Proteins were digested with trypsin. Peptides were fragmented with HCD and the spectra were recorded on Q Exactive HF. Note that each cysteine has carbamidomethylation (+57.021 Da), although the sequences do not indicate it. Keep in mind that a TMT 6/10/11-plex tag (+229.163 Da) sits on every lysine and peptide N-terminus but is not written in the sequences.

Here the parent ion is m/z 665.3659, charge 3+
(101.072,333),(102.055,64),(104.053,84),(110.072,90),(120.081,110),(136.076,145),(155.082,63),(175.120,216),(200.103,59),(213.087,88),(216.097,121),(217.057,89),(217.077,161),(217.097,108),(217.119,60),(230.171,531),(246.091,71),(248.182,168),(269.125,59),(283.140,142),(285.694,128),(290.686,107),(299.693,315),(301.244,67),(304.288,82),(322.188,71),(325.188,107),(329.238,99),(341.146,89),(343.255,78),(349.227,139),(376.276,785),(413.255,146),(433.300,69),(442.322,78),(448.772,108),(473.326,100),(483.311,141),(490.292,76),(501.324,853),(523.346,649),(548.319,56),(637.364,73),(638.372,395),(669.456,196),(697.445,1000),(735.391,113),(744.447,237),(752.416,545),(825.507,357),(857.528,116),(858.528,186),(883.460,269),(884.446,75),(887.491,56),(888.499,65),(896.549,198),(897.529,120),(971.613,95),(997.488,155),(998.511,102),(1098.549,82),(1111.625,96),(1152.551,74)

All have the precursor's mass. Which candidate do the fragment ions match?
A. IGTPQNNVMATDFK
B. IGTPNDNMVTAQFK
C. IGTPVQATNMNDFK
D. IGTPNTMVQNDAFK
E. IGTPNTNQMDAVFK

IGTPVQATNMNDFK, labeled C. Matching b and y ions: 5 for A, 4 for B, 12 for C, 4 for D and 4 for E.

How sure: 99%
What each peak is:
immonium Q	101.07
immonium M	104.05
immonium F	120.08
int. QA	200.10
int. TN	216.10
cleaved tag	230.17
int. NM	246.09
int. PVQ	325.19
b1	343.26
y1	376.28
a3	473.33
b3-H2O	483.31
b3	501.32
y2	523.35
y3	638.37
a5	669.46
b5	697.45
y4-NH3	735.39
y4	752.42
b6	825.51
y5	883.46
b7	896.55
y7	1098.55
b9	1111.63
y8-NH3	1152.55